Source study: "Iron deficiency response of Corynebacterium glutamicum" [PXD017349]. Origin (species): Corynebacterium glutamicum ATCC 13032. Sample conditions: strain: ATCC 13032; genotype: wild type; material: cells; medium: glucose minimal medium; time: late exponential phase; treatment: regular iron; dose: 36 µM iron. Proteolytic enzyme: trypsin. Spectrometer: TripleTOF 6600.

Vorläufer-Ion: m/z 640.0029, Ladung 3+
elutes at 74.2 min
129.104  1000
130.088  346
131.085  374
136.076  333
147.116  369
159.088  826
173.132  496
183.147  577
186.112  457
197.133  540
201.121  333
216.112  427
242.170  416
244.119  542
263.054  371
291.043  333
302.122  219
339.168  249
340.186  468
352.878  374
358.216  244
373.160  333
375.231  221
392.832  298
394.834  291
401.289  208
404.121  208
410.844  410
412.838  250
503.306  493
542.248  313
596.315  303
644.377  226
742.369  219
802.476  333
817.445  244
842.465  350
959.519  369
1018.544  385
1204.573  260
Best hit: FINRLESM(ox)PNSVPNRK
ID confidence: low, 60%
Neutral mass: 1916.987 Da
Fragment matches:
ion	m/z
y1-H2O	129.10
y1-NH3	130.09
b5	644.38
b13-H2O++	742.37
b7-H2O	842.47